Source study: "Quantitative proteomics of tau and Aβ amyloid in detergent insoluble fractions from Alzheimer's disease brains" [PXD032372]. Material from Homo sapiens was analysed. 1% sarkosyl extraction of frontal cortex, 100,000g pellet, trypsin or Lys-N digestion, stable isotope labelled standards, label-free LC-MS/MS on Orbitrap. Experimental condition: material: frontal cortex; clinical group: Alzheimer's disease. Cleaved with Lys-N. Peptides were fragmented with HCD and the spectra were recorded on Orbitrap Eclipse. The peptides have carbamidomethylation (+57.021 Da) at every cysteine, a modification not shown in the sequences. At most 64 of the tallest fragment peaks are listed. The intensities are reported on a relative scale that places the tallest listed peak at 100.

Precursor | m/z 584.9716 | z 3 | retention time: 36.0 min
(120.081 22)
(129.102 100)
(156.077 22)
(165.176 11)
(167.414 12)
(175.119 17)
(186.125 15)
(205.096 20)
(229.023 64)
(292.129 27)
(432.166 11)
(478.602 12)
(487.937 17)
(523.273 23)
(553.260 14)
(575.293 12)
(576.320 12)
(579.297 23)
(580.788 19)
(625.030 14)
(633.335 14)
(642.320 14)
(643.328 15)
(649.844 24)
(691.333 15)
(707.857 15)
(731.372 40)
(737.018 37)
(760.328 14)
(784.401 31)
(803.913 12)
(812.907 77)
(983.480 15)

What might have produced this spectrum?
* KGPGDSTRPSKPGPVSW [0.99]

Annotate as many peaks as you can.
186.125 -> b2, 205.096 -> y1, 292.129 -> y2, 579.297 -> parent-NH3(3+), 633.335 -> b13(2+), 642.320 -> y6, 649.844 -> y12(2+), 784.401 -> y15(2+), 803.913 -> y16-H2O(2+), 812.907 -> y16(2+), 983.480 -> b10

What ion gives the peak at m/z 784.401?
You are looking at y15(2+) at m/z 784.401, which corresponds to the last 15 residues (PGDSTRPSKPGPVSW), charge 2+.

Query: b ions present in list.
b2, b10 and b13.

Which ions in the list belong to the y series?
y1, y2, y6, y12, y15 and y16.